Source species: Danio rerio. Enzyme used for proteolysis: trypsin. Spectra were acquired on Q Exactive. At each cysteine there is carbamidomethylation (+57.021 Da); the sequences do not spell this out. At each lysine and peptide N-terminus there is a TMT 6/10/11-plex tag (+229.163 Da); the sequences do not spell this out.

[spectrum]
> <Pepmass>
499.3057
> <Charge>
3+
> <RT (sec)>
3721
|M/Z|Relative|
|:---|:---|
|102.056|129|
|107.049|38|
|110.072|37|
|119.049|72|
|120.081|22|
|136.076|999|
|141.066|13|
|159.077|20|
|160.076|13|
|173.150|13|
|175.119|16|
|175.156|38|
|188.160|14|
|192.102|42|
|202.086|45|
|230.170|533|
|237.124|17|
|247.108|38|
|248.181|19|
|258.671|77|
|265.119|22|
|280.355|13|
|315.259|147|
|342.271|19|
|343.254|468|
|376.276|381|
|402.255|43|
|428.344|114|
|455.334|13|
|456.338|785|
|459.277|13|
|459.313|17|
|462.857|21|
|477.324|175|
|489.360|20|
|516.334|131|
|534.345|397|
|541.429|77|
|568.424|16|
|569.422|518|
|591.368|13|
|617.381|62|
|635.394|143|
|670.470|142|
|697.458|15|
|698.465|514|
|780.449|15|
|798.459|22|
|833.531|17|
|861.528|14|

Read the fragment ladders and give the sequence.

Converting the precursor at m/z 499.3057 (3+) to neutral mass gives 1494.895 Da.

y series from the C-terminal end, starting value H2O + H+ (19.018):
y1 376.276: +357.258 = K(+229.16)
y2 477.324: +101.048 = T
y3 534.345: +57.021 = G
y4 635.394: +101.049 = T
y5 798.459: +163.065 = Y
Gap between the last y ion and the whole peptide (MH+): 697.44 = residues left unassigned

b series, reading in from the N-terminus, initial value a proton (1.007):
b1 343.254: +342.247 = L/I with the terminal +229.16
b2 456.338: +113.084 = L/I
b3 569.422: +113.084 = L/I
b4 698.465: +129.043 = E
b5 861.528: +163.063 = Y

matched_peptide = LLLEYTGTK; calculated_mass = 1494.906 Da. These steps cannot tell L from I.

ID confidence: high, 99%
Assigned peaks: 376.276 -> y1+, 477.324 -> y2+, 534.345 -> y3+, 635.394 -> y4+, 798.459 -> y5+, 343.254 -> b1+, 456.338 -> b2+, 569.422 -> b3+, 698.465 -> b4+, 861.528 -> b5+, 459.313 -> y2-H2O+, 516.334 -> y3-H2O+, 258.671 -> y3-H2O++, 617.381 -> y4-H2O+, 780.449 -> y5-H2O+, 315.259 -> a1+, 428.344 -> a2+, 541.429 -> a3+, 670.470 -> a4+, 833.531 -> a5+, 141.066 -> TG-H2O internal, 159.077 -> TG internal, 237.124 -> YT-CO internal, 247.108 -> YT-H2O internal, 265.119 -> YT internal, 102.056 -> imm. E, 136.076 -> imm. Y, 230.170 -> intact tag